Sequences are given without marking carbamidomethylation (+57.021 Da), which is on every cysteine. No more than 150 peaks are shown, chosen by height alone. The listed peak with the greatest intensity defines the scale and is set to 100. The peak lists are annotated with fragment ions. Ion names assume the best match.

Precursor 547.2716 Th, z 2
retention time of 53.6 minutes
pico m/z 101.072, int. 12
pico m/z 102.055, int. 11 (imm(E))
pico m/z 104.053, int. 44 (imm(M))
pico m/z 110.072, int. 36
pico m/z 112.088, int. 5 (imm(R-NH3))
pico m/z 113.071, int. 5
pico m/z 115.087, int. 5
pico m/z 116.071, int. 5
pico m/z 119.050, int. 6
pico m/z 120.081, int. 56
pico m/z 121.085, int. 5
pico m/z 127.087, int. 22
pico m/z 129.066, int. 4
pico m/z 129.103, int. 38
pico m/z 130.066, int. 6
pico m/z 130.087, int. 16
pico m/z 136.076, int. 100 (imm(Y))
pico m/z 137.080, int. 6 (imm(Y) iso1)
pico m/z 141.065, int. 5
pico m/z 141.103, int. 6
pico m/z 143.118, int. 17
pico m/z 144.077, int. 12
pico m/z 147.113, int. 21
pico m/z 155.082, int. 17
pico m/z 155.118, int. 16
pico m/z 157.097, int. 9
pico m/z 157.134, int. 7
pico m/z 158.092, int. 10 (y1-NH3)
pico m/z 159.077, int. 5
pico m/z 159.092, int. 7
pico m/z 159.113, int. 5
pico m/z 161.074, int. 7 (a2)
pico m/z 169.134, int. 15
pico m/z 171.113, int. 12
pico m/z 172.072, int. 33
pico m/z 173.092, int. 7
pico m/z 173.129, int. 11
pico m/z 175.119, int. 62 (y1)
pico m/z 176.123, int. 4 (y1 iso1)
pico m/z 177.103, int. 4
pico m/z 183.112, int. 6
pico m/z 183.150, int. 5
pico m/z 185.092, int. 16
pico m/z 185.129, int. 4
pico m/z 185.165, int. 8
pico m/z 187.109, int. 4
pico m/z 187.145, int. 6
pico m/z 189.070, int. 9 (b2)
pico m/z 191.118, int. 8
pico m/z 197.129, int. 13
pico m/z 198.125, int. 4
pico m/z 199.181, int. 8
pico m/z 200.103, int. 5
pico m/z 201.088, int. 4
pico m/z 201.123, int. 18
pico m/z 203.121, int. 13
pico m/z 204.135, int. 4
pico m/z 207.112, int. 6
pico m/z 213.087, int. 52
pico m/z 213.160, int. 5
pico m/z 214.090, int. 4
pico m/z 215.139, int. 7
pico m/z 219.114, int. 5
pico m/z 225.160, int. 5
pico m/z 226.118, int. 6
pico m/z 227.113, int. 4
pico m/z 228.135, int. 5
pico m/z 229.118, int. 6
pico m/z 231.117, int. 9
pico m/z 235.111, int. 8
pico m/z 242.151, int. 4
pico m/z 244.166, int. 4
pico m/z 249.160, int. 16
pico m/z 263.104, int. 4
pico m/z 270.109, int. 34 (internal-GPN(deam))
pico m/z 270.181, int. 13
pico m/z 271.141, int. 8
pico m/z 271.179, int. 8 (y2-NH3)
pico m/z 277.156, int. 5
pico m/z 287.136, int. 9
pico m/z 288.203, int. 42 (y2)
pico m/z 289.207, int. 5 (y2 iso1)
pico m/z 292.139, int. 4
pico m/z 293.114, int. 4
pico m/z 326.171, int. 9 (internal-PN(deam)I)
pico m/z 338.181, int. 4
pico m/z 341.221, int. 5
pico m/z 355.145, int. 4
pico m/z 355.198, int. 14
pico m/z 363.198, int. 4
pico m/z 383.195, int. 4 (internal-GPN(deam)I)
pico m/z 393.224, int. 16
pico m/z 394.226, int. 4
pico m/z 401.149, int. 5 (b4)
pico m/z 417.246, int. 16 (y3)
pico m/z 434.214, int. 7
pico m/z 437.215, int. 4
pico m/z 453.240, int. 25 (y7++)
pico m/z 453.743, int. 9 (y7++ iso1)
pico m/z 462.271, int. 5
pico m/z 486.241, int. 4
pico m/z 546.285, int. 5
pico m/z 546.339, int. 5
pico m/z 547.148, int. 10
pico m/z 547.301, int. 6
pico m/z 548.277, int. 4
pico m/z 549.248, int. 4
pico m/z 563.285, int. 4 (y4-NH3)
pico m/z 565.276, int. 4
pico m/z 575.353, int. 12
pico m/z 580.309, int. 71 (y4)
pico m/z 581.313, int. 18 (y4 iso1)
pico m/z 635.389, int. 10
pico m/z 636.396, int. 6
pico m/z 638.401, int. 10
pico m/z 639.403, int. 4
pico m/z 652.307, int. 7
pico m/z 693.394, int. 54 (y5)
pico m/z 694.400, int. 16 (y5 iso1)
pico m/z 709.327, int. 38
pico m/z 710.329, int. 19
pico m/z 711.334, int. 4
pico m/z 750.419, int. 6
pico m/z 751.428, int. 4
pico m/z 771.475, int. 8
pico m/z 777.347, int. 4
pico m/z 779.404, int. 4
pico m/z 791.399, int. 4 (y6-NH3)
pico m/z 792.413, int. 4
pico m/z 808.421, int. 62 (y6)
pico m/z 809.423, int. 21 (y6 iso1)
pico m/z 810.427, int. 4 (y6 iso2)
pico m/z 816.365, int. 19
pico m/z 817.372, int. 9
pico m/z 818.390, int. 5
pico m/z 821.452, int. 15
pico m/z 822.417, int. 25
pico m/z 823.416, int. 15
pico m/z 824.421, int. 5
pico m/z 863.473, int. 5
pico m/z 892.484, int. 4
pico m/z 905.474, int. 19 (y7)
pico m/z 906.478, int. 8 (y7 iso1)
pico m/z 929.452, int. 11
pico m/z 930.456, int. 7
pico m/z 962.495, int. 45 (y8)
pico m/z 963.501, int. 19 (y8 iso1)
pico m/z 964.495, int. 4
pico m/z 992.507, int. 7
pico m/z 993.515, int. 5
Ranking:
* MGPN(deam)IYELR (prob. 0.99)
Molecular formula: C48H76N12O15S | Mass error: +1.2 ppm | Matched intensity: 40% | Backbone bonds with an ion: 8 of 8 | Species: Homo sapiens | Neutral mass: 1092.529 Da | Residues the ladder does not order: none
Probably co-isolated: VGILGSGDFAR, charge 2, m/z 546.29; its peaks: 157.097 b2, 270.181 b3, 393.224 y3, 565.276 y5, 652.307 y6, 709.327 y7, 822.417 y8

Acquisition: The sample is from Homo sapiens. Conditions of this sample: material: liver tissue; method: LC-MS/MS, Q Exactive HF. Digestion enzyme: trypsin. MS2 fragmentation method: HCD.